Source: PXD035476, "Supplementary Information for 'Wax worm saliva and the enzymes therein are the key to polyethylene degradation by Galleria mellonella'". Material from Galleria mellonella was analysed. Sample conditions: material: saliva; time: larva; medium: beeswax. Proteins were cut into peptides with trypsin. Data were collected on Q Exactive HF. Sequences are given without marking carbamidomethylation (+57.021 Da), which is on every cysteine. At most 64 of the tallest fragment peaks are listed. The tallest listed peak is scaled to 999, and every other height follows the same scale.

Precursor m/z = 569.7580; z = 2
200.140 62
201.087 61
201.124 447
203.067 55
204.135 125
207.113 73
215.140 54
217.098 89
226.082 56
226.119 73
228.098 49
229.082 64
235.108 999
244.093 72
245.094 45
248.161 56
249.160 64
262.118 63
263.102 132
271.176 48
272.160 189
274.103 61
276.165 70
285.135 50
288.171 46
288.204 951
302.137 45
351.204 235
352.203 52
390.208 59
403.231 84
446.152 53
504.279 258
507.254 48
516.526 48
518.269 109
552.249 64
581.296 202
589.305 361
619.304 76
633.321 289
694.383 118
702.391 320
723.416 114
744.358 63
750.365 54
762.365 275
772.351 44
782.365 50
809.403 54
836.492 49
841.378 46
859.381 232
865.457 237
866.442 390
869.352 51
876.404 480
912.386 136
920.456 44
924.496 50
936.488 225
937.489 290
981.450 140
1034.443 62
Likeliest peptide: DFNEETDIR
Certainty: 0.99
Mods: none
Elemental formula: C47H71N13O20
Calculated monoisotopic mass: 1137.4938 Da
Matched intensity: 42%
Bond coverage: 6 of 8
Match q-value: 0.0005
Precursor neutral mass: 1137.501 Da
Residues whose order the peaks leave open: D1-F2, I8-R9
Assignments: int(NE-H2O) = 226.082 | a(2) = 235.108 | int(NE) = 244.093 | b(2)-H2O = 245.094 | int(FN) = 262.118 | b(2) = 263.102 | y(2)-NH3 = 271.176 | y(2) = 288.204 | y(3) = 403.231 | y(4) = 504.279 | y(5) = 633.321 | y(6)-H2O = 744.358 | y(6) = 762.365 | y(7)-NH3 = 859.381 | y(7) = 876.404